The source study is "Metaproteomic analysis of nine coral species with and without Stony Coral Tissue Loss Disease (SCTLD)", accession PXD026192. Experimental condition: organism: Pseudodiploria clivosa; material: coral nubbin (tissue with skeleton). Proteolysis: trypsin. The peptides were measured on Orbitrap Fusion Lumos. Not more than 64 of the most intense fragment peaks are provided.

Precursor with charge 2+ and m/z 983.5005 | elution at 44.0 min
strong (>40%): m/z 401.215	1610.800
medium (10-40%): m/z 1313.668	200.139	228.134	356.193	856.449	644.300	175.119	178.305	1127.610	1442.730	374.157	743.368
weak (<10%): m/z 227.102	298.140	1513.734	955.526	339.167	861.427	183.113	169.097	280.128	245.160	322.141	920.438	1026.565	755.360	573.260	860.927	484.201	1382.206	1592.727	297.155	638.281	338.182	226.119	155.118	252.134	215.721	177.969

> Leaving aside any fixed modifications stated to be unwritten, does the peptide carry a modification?
No, none.

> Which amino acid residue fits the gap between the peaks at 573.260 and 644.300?
A gap of 71.040 fits alanine (A), residue mass 71.037.

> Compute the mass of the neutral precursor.
Result 1964.986 Da; calc: (m/z − 1.00728) × 2.

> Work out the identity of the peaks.
mz,ion
175.119,y1
401.215,y3
573.260,y5
644.300,y6
743.368,y7
856.449,y8
955.526,y9
1026.565,y10
1127.610,y11
1313.668,y13
1442.730,y14
1513.734,y15
1610.800,y16
228.134,b2
356.193,b3
860.927,y17-H2O++
861.427,y17-NH3++
338.182,b3-H2O
339.167,b3-NH3
200.139,a2
169.097,int(PA)
226.119,int(QP)
227.102,int(PE)
280.128,int(PAE-H2O)
297.155,int(QPA)
298.140,int(PAE)
484.201,int(PAEGE)

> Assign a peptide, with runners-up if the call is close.
NLQPAEGETAVLVAGDPER [99%]

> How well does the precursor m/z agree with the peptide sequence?
The calculated m/z equals 983.4974; accordingly, the error equals +3.1 ppm.